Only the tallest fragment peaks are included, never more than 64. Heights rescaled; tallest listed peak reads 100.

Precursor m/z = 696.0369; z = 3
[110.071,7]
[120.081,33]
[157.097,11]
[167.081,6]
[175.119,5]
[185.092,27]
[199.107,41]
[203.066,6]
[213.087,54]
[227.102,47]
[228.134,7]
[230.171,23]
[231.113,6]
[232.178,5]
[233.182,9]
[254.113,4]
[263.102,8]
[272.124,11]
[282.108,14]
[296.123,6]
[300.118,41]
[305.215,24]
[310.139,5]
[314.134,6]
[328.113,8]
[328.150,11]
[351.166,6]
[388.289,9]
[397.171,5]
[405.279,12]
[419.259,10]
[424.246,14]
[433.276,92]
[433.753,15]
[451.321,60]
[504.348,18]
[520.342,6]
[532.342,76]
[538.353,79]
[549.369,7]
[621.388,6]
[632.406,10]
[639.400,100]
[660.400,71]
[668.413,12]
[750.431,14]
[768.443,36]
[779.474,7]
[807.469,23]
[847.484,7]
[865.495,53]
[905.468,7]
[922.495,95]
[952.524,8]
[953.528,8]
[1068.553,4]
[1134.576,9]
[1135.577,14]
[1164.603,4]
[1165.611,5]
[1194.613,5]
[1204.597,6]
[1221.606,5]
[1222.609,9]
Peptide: (+304.21)-QVQFDPDSPETSK(+304.21) (firm)
PTMs: a TMTpro tag on the N-terminus and a TMTpro tag on K13; Formula: C79[13C]14H146N18[15N]4O31; Monoisotopic mass: 2085.0875 Da; Error: +0.6 ppm; Cleavages seen: 11 of 12; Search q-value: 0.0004; Order not shown by the fragments: P6-D7
Fragment matches: 120.081 is Imm-F, 157.097 is int SP-CO, 167.081 is int SP-H2O, 185.092 is int SP, 199.107 is int PE-CO, 203.066 is int DS, 213.087 is int DP, 227.102 is int PE, 228.134 is int VQ, 263.102 is int FD, 282.108 is int PDS-H2O, 296.123 is int SPE-H2O, 300.118 is int PDS, 305.215 is cleaved tag, 310.139 is int PET-H2O, 314.134 is int SPE, 328.113 is int DPD, 328.150 is int PET, 397.171 is int PDSP, 405.279 is a1, 424.246 is y5-H2O++, 433.276 is b1, 451.321 is y1, 504.348 is a2, 520.342 is y2-H2O, 532.342 is b2, 538.353 is y2, 621.388 is y3-H2O, 632.406 is a3, 639.400 is y3, 660.400 is b3, 750.431 is y4-H2O, 768.443 is y4, 779.474 is a4, 807.469 is b4, 847.484 is y5-H2O, 865.495 is y5, 905.468 is b5-NH3, 922.495 is b5, 952.524 is y6, 953.528 is y6 M+1, 1134.576 is b7, 1164.603 is y8, 1165.611 is y8 M+1, 1221.606 is b8

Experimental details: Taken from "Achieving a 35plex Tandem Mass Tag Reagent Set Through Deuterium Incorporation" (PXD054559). organism=Homo sapiens. Sample details: material: cells. Cleaved with trypsin. Fragmentation was done with HCD.